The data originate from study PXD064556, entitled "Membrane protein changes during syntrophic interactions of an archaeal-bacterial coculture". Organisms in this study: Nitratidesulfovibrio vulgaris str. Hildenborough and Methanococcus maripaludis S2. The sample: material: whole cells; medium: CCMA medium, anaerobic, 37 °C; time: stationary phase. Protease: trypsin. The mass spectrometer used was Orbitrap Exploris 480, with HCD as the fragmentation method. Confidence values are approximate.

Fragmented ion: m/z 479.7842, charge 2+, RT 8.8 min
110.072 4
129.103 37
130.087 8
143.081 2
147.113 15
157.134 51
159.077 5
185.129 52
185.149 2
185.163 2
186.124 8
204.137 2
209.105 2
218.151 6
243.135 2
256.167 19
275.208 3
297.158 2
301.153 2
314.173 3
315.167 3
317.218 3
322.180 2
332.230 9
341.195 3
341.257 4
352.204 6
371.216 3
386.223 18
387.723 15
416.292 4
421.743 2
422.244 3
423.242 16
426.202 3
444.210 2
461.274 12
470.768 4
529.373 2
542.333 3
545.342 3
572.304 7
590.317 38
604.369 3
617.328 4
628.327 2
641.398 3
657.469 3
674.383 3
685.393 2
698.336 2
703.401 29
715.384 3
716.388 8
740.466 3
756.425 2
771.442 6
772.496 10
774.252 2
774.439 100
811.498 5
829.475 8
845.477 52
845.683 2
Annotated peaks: 147.113 = y1, 275.208 = y2, 332.230 = y3, 461.274 = y4, 590.317 = y5, 703.401 = y6, 352.204 = y6^2, 774.439 = y7, 387.723 = y7^2, 845.477 = y8, 423.242 = y8^2, 185.129 = b2, 256.167 = b3, 129.103 = y1-H2O, 130.087 = y1-NH3, 572.304 = y5-H2O, 685.393 = y6-H2O, 756.425 = y7-H2O, 157.134 = a2, 143.081 = int AA, 186.124 = int GK, 243.135 = int IE, 297.158 = int EGK-H2O, 314.173 = int AIE, 315.167 = int EGK, 444.210 = int EEGK
Suggested sequence: LAAIEEGKK
Confidence: very strong
Molecular formula: C42H75N11O14 | Calculated monoisotopic mass: 957.5495 Da | Intensity explained: 77% | Bond coverage: 8 of 8 | Protein match: A1A0 ATPase, subunit H (atpH, Q6LYF3) | Neutral mass: 957.554 Da | Residues the ladder does not order: none